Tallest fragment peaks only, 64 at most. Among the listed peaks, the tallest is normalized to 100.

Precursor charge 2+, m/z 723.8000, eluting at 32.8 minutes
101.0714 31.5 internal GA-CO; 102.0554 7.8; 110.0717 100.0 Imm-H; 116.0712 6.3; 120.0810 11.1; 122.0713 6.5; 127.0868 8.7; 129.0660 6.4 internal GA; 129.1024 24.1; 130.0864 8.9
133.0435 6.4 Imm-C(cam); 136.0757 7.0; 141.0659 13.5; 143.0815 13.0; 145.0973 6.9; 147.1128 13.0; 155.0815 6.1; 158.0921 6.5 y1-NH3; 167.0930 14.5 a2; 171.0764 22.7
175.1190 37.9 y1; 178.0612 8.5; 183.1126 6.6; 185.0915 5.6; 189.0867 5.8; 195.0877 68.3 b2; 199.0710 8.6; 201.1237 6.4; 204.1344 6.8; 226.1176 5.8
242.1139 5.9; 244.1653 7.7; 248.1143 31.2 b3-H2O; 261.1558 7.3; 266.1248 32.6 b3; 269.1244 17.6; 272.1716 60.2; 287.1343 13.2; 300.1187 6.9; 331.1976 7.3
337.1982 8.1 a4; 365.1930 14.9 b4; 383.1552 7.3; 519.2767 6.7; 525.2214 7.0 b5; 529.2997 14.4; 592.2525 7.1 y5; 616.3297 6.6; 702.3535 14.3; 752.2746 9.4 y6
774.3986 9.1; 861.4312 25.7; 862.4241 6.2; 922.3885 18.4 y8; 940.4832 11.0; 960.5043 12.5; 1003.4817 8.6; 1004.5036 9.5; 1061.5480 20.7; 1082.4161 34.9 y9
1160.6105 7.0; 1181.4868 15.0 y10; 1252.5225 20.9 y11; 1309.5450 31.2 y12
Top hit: HGAVC[+57.0215]GLC[+57.0215]GNMDR
Match confidence: 90%
Theoretical neutral mass: 1445.5962 Da; Intensity explained: 50%; Organism: Homo sapiens

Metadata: Species of origin: Homo sapiens. Acquired with HCD fragmentation.